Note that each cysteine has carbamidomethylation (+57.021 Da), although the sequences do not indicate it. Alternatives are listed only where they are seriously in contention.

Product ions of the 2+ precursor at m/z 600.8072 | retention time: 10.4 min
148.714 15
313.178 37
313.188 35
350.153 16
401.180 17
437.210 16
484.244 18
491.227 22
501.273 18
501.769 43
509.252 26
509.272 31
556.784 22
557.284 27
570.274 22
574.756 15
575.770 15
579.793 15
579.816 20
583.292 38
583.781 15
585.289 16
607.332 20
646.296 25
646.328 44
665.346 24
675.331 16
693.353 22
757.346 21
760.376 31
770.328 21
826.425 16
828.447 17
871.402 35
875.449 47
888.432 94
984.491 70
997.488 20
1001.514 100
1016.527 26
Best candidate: AQLQNHAAYGK (confidence 99%)
Modified residues: none
Mass error: -4.1 ppm
Share of listed intensity explained: 46%
Taxon: Caulobacter vibrioides
Peaks accounted for: y9 (1001.514); y8 (888.432); y9-NH3 (984.491); y6 (646.328); b3 (313.188); y8-NH3 (871.402); y7 (760.376); y5 (509.272); y10-NH3^2 13C (557.284); y10-NH3^2 (556.784); b9 (997.488); b6-NH3 (675.331)

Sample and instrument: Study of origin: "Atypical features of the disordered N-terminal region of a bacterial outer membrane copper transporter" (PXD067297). This one is from Caulobacter vibrioides NA1000. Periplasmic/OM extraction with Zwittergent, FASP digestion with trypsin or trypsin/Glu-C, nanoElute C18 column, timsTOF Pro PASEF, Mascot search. Conditions of this sample: strain: NA1000; medium: PYE. The protease here was trypsin. Instrument for these spectra: timsTOF Pro.